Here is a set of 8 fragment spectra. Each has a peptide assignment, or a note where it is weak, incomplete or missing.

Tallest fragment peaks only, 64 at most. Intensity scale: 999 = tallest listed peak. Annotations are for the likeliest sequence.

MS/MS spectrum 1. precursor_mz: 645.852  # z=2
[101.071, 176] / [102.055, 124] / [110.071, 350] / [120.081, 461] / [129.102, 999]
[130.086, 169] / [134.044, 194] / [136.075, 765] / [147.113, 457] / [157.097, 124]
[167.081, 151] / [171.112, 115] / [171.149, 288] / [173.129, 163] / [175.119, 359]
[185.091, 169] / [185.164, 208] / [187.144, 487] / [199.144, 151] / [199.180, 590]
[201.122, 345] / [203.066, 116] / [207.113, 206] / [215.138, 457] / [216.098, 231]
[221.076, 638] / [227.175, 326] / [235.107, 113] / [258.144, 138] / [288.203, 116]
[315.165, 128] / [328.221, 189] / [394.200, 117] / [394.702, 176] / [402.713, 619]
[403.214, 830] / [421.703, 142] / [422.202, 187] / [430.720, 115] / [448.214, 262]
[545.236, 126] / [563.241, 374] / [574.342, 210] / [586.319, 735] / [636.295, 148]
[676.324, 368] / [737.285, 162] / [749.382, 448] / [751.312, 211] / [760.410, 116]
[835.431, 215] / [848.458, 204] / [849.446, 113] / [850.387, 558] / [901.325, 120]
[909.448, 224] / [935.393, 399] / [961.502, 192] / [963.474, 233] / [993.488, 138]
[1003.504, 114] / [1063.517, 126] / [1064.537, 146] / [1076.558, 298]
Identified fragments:
ion	m/z
y1+	175.12
y6+	636.30
y7+	751.31
y8+	850.39
y9+	963.47
y10+	1076.56
b2+	215.14
b3+	328.22
y11-H2O++	586.32
a2+	187.14
Plausible peptides: {"TILIVDDSSTAR": 0.99}
Protein: Chemotaxis protein CheV (VC_2006, Q9KQJ2) | Neutral mass: 1289.689 Da

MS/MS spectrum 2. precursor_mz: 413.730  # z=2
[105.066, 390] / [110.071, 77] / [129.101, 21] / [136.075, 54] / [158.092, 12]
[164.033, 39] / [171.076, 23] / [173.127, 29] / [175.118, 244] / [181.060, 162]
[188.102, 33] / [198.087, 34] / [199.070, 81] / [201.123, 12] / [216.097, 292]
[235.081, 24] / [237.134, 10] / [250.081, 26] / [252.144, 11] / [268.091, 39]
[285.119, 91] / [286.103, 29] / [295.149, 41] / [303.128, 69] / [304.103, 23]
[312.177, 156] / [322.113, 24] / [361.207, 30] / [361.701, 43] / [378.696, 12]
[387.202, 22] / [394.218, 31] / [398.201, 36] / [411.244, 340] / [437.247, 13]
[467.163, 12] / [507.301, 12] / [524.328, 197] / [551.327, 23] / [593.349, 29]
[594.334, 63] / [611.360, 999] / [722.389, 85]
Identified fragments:
ion	m/z
y1+	175.12
y5+	611.36
b2+	216.10
y1-NH3+	158.09
y5-H2O+	593.35
y5-NH3+	594.33
y6-NH3+	722.39
y6-H2O++	361.21
y6-NH3++	361.70
b2-H2O+	198.09
b2-NH3+	199.07
a2+	188.10
internal-HV	237.13
internal-LHVS	437.25
imm(H)	110.07
Plausible peptides: {"SQLHVSR": 0.25}
Neutral mass: 825.445 Da

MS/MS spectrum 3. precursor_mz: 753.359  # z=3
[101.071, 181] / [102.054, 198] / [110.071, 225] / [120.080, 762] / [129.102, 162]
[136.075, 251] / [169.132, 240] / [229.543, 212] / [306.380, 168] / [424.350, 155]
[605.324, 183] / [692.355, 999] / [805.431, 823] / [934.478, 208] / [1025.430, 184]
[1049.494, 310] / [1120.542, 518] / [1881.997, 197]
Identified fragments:
ion	m/z
y5+	605.32
y6+	692.36
y7+	805.43
y8+	934.48
y9+	1049.49
y10+	1120.54
b9+	1025.43
imm(Q)	101.07
imm(E)	102.05
imm(F)	120.08
Plausible peptides: {"FATEGMM(ox)QILADELSESTIR": 0.45, "FATEGM(ox)MQILADELSESTIR": 0.45}
Same sequence; the site is what is uncertain.
Protein: Oxidoreductase, short-chain dehydrogenase/reductase family (VC_1059, Q9KT46) | Neutral mass: 2257.055 Da

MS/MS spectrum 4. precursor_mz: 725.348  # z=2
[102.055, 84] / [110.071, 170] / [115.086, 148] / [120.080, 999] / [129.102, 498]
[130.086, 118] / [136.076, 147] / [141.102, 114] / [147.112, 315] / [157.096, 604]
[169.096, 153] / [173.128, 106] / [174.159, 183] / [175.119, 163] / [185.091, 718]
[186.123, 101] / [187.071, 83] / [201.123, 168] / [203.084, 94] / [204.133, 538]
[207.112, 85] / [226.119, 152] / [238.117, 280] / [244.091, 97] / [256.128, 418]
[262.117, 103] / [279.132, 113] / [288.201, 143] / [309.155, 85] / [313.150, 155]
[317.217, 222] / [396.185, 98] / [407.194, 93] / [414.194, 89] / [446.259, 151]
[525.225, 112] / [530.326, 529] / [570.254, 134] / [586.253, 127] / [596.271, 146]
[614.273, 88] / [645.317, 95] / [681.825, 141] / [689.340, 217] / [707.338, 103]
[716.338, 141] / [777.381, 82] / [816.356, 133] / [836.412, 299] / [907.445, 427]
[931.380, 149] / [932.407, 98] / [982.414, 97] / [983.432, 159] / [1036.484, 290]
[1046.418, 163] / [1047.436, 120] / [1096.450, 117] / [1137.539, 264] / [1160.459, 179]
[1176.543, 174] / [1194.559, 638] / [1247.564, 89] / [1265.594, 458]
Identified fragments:
ion	m/z
y1+	147.11
y2+	204.13
y3+	317.22
y4+	446.26
y6+	689.34
y7+	836.41
y8+	907.45
y9+	1036.48
y10+	1137.54
y11+	1194.56
y12+	1265.59
y13++	681.83
b2+	185.09
b3+	256.13
b4+	313.15
b5+	414.19
b7+	614.27
y1-H2O+	129.10
y1-NH3+	130.09
y2-H2O+	186.12
y11-H2O+	1176.54
b3-H2O+	238.12
b5-H2O+	396.19
b6-H2O+	525.23
b7-H2O+	596.27
a2+	157.10
precursor-H2O++	716.34
internal-PA-CO	141.10
internal-PA	169.10
internal-PAG	226.12
internal-NE	244.09
internal-FN	262.12
imm(E)	102.06
imm(F)	120.08
Plausible peptides: {"SPAGTEAFNEEIGK": 0.99}
Protein: MFS transporter (VC_0807, Q9KTT1) | Neutral mass: 1448.681 Da

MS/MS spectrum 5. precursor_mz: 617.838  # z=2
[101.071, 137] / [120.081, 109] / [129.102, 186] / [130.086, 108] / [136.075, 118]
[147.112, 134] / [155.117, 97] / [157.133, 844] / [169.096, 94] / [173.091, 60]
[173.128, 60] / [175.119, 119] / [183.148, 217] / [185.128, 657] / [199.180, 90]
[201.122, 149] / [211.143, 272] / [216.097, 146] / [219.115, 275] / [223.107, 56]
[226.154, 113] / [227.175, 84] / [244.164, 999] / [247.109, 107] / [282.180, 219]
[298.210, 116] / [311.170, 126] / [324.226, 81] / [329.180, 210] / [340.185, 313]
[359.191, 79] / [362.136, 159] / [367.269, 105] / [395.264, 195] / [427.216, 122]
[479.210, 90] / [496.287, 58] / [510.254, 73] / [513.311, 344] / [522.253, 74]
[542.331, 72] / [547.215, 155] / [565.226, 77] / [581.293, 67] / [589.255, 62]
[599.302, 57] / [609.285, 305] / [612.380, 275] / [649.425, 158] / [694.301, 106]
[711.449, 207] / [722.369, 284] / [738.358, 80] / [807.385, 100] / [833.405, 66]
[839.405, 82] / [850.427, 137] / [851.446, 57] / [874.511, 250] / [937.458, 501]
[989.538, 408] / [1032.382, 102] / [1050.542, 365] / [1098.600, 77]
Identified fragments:
ion	m/z
y1+	147.11
y2+	244.16
y3+	359.19
y4+	522.25
y5+	609.29
y6+	722.37
y7+	850.43
y8+	937.46
y9+	1050.54
b2+	185.13
b3+	298.21
y1-H2O+	129.10
y1-NH3+	130.09
y2-H2O+	226.15
y7-NH3+	833.41
a2+	157.13
internal-LS-CO	173.13
internal-IL-CO	199.18
internal-LS	201.12
internal-SQ	216.10
internal-IL	227.18
internal-LSQ-H2O	311.17
internal-LSQ	329.18
internal-ISYD	479.21
imm(Q)	101.07
imm(Y)	136.08
Plausible peptides: {"AILSQISYDPK": 0.99}
Protein: Trypsin, putative (VC_1649, Q9KRJ1) | Neutral mass: 1233.661 Da

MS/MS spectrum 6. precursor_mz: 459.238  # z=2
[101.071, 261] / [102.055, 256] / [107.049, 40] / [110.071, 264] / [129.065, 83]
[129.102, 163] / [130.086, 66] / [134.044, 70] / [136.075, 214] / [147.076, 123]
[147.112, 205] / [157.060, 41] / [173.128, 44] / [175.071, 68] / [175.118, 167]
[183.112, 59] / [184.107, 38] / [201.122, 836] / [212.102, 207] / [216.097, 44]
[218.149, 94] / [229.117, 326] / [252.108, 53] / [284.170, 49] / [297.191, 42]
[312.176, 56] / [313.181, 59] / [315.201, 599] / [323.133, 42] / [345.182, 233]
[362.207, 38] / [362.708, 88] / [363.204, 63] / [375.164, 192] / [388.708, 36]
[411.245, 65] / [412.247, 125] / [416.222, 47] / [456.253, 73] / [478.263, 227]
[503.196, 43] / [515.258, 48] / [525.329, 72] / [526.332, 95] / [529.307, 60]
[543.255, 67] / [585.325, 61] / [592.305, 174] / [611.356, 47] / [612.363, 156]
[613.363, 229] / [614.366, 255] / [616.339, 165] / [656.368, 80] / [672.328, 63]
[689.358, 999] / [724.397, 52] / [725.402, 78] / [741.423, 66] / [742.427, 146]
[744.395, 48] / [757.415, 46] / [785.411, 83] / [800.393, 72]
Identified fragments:
ion	m/z
y1+	147.11
y2+	218.15
y3+	315.20
y4+	478.26
y5+	592.31
y6+	689.36
y6++	345.18
b2+	229.12
y1-H2O+	129.10
y1-NH3+	130.09
y3-H2O+	297.19
y6-NH3+	672.33
y7-H2O+	800.39
a2+	201.12
internal-PN-CO	184.11
internal-PN	212.10
internal-PNY	375.16
internal-PNYPA	543.26
imm(E)	102.06
imm(Y)	136.08
Plausible peptides: {"VEPNYPAK": 0.99}
Protein: Protein TonB (VC_1544, Q9KRU0) | Neutral mass: 916.461 Da

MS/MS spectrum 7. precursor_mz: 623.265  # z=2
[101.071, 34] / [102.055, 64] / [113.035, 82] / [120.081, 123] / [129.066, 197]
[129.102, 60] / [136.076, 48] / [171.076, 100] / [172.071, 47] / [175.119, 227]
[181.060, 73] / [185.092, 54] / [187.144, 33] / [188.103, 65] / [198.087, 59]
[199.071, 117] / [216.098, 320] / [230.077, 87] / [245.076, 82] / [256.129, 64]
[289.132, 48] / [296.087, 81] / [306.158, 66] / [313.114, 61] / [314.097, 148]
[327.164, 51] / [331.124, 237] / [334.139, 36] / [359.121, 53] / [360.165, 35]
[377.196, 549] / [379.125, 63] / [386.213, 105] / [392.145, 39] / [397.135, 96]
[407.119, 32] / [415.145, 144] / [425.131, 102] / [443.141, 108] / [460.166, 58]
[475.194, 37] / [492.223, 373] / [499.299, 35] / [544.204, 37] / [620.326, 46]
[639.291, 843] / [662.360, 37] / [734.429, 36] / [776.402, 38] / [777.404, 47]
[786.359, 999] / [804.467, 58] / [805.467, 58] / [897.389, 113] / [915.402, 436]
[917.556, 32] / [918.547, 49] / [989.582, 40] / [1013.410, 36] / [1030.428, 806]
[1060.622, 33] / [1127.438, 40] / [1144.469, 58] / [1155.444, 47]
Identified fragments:
ion	m/z
y1+	175.12
y2+	306.16
y3+	377.20
y4+	492.22
y5+	639.29
y6+	786.36
y7+	915.40
y8+	1030.43
y9+	1144.47
b2+	216.10
b3+	331.12
b4+	460.17
y2-NH3+	289.13
y4-NH3+	475.19
y7-H2O+	897.39
y8-NH3+	1013.41
y9-NH3+	1127.44
b2-H2O+	198.09
b2-NH3+	199.07
b3-H2O+	313.11
b3-NH3+	314.10
b4-NH3+	443.14
a2+	188.10
internal-ND	230.08
internal-DE	245.08
internal-FDA	334.14
internal-NDE	359.12
internal-DEF	392.15
imm(E)	102.06
imm(F)	120.08
Plausible peptides: {"TNDEFFDAMR": 0.99}
Protein: Transcription termination factor Rho (rho, Q9KV50) | Neutral mass: 1244.515 Da

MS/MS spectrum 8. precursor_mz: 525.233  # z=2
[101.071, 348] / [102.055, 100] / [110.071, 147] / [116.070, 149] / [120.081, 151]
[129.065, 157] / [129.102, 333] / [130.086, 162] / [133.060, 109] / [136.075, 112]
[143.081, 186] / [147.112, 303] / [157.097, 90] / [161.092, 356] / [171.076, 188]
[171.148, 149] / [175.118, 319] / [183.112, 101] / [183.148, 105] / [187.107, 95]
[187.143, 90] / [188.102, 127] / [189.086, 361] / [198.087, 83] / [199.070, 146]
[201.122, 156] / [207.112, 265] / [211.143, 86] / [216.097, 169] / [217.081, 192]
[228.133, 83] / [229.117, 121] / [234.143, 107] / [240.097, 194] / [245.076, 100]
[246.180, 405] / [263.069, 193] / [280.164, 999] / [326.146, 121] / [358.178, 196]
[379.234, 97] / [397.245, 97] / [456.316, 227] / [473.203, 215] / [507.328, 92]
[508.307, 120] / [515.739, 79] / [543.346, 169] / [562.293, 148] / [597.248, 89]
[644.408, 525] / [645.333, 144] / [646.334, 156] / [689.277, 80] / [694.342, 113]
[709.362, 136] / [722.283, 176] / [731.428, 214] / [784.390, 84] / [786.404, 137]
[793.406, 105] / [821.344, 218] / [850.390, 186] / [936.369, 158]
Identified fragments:
ion	m/z
y1+	147.11
y6+	722.28
y7+	821.34
y8+	936.37
b2+	229.12
y1-H2O+	129.10
y1-NH3+	130.09
a2+	201.12
imm(E)	102.06
Plausible peptides: {"LDVDESEDK": 0.90}
Protein: UPF0114 protein VC_0208 (VC_0208, Q9KVD8) | Neutral mass: 1048.451 Da

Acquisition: The biological source of the sample is Vibrio cholerae O1 biovar El Tor str. N16961. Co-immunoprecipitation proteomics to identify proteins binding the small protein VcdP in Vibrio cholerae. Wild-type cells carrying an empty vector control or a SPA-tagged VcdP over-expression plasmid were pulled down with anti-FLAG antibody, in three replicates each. Recorded for this sample: material: cell lysate immunoprecipitate; genotype: wild type with empty vector control; treatment: anti-FLAG pull-down; medium: LB; time: mid-log phase. Proteins were proteolysed with trypsin. Precursors were fragmented using HCD; instrument: Q Exactive Plus.